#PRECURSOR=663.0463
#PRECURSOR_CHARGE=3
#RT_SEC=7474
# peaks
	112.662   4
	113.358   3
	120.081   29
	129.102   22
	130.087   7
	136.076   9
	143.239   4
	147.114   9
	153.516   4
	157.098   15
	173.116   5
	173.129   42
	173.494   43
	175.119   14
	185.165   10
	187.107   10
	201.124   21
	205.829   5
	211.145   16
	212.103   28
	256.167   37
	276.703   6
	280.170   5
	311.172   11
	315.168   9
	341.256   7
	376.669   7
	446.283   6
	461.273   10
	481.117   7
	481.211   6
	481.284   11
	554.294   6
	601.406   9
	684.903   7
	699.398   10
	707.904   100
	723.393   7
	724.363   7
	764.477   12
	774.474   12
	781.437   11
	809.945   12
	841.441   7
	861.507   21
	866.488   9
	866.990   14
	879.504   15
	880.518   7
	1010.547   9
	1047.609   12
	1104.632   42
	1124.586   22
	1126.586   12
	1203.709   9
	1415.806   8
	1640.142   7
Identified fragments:
- 120.081: imm F
- 129.102: a2
- 130.087: y1-NH3
- 147.114: y1
- 157.098: b2
- 173.129: int SI-CO
- 201.124: int SI
- 212.103: int PN
- 256.167: b3
- 311.172: int PNV
- 315.168: int INS
- 461.273: y4
- 554.294: int PNVGK(cm)
- 707.904: y13(2+)
- 774.474: y7
- 781.437: y14(2+)
- 809.945: y15(2+)
- 861.507: y8
- 866.488: y16(2+)
- 866.990: y16(2+)+i
- 1047.609: y9
- 1104.632: y10
- 1203.709: y11
Assignment: VGVIGFPNVGK(cm)SSIINSLK
Chance of being right: 0.75
Other contenders: anything else 0.25
Observed mass: 1986.117 Da

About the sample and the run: The sample originates from Homo sapiens. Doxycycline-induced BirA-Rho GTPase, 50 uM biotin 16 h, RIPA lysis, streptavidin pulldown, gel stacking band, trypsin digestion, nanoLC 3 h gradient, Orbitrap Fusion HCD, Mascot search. The sample: material: immortalized podocytes, streptavidin pulldown; treatment: BioID bait Cdc42; genotype: wild type. The sample was digested using trypsin. These spectra were measured on Orbitrap Fusion.